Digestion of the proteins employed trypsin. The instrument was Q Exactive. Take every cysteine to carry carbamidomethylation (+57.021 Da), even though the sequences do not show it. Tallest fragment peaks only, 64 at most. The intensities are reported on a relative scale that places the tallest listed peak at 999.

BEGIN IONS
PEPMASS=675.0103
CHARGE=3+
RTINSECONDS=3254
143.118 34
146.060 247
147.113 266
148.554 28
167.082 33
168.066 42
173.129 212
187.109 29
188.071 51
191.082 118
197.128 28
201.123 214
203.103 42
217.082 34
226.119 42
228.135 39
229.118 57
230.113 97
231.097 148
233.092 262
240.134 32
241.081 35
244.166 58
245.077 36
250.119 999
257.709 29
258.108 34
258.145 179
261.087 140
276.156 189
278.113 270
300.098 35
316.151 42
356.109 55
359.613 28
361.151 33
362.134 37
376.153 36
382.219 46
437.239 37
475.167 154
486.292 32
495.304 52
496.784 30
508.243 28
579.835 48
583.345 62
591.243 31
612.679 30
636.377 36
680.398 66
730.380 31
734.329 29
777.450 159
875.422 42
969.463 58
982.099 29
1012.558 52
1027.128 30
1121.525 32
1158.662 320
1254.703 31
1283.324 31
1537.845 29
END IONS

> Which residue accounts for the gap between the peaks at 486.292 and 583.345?
The gap equals 97.053 and corresponds to proline (P), which has a residue mass of 97.053.

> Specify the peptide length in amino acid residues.
Peptide length = 17 residues.

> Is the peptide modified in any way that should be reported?
No modifications to list.

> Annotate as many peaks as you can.
| m/z | ion |
|---|---|
| 147.113 | y1 |
| 276.156 | y2 |
| 486.292 | y4 |
| 583.345 | y5 |
| 680.398 | y6 |
| 777.450 | y7 |
| 1158.662 | y10 |
| 579.835 | y10^2+ |
| 636.377 | y11^2+ |
| 278.113 | b2 |
| 258.145 | y2-18 |
| 261.087 | b2-17 |
| 361.151 | b3-18 |
| 362.134 | b3-17 |
| 250.119 | a2 |
| 201.123 | internal-DL-28 |
| 203.103 | internal-TE-28 |
| 217.082 | internal-ED-28 |
| 226.119 | internal-PQ |
| 229.118 | internal-DL |
| 231.097 | internal-TE |
| 245.077 | internal-ED |
| 382.219 | internal-PQR |
| 437.239 | internal-PPLE |
| 475.167 | internal-TEED |
| 495.304 | internal-LPQR |

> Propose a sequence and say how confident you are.
NYTEEDLPQRPPPPLEK - 0.99

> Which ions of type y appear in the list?
y1, y2, y4, y5, y6, y7, y10 and y11.

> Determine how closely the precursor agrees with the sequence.
Theoretical m/z 675.0092; mass error +1.6 ppm.

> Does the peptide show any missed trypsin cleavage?
No site was missed.